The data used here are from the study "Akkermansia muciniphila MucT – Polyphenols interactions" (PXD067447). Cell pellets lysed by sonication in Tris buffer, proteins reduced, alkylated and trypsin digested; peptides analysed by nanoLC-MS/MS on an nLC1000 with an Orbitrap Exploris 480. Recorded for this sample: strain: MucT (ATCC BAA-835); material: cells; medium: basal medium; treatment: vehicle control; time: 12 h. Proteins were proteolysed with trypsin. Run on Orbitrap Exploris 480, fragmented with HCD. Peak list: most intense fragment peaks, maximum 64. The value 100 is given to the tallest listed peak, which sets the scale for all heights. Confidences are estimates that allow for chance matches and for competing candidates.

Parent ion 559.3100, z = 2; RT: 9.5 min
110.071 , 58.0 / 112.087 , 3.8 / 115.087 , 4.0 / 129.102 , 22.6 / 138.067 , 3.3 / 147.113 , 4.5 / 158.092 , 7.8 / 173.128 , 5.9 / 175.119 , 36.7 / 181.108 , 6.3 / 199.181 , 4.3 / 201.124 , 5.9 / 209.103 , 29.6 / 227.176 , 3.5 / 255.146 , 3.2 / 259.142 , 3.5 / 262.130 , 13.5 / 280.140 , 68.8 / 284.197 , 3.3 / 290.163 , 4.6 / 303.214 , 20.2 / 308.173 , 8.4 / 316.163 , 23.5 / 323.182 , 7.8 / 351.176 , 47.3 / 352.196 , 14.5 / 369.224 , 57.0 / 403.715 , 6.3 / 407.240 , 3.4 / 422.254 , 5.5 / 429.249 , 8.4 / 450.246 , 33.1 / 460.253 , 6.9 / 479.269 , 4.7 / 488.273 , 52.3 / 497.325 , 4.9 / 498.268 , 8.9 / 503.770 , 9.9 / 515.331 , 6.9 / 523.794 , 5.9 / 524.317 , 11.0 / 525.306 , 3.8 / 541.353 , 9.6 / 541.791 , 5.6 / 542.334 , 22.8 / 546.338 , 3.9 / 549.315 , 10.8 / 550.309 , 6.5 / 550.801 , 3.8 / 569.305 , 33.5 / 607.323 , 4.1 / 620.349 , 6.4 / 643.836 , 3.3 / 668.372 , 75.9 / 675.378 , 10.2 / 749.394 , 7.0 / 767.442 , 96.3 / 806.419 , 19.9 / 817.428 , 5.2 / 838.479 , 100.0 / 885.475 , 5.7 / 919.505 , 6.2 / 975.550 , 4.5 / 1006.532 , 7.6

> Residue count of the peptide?
The peptide is 11 residues long.

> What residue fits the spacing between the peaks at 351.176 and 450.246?
That is a gap of 99.070, so it matches valine (V) (residue mass 99.068).

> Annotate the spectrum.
{"175.119": "y1", "369.224": "y3", "498.268": "y4", "569.305": "y5", "668.372": "y6", "767.442": "y7", "838.479": "y8", "488.273": "y9²⁺", "523.794": "y10²⁺", "280.140": "b3", "351.176": "b4", "450.246": "b5", "549.315": "b6", "620.349": "b7", "749.394": "b8", "158.092": "y1-NH3", "255.146": "y2-NH3", "352.196": "y3-NH3", "479.269": "y9-H2O²⁺", "262.130": "b3-H2O", "115.087": "a2", "323.182": "a4", "422.254": "a5", "550.309": "precursor-H2O²⁺", "550.801": "precursor-NH3²⁺", "181.108": "internal-AH-CO", "209.103": "internal-AH", "308.173": "internal-HAV", "407.240": "internal-HAVV", "110.071": "imm H", "112.087": "imm R-NH3"}

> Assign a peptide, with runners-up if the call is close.
  AAHAVVAEPPR: 99%

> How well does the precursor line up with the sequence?
By calculation the m/z is 559.3093, which means an error of +1.3 ppm.

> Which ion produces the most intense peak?
Identity of m/z 838.479: y8 - the last 8 residues (AVVAEPPR), charge 1+.

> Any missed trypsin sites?
None.

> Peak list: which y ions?
y1, y3, y4, y5, y6, y7, y8, y9 and y10.